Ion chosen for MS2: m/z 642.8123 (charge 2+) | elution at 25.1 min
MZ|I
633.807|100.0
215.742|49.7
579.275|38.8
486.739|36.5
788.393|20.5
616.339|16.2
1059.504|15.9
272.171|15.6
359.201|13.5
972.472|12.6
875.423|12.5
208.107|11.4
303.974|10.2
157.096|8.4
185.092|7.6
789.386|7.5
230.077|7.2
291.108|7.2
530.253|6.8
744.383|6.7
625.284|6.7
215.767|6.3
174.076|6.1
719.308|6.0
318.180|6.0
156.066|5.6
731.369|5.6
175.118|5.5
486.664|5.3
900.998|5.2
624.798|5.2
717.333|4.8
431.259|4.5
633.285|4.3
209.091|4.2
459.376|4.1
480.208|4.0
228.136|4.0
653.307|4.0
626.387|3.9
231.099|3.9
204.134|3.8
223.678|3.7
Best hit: QPSPSGDGSLSPR, confident
Chemical formula: C52H85N17O21; Intensity explained: 59%; Source protein: Protein phosphatase 1 regulatory subunit 14 (PPP1R14A, E1BE60); Residues: 126-138; Residues the ladder does not order: Q1-P2, G8-L10
Assignments: 633.807 precursor-H2O(2+), 486.739 y10(2+), 788.393 y8, 616.339 y6, 1059.504 y11, 272.171 y2, 359.201 y3, 972.472 y10, 875.423 y9, 208.107 b2-H2O, 157.096 PS-CO internal, 185.092 PS internal, 230.077 GDG internal, 530.253 y11(2+), 731.369 y7, 175.118 y1, 209.091 b2-NH3, 480.208 b5-NH3

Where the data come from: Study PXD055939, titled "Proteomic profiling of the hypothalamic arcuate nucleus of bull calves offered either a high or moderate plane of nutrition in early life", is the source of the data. Sample origin: Bos taurus. Recorded for this sample: material: hypothalamic arcuate nucleus. Protease used: trypsin. Spectra were acquired by HCD fragmentation; the instrument was Q Exactive HF.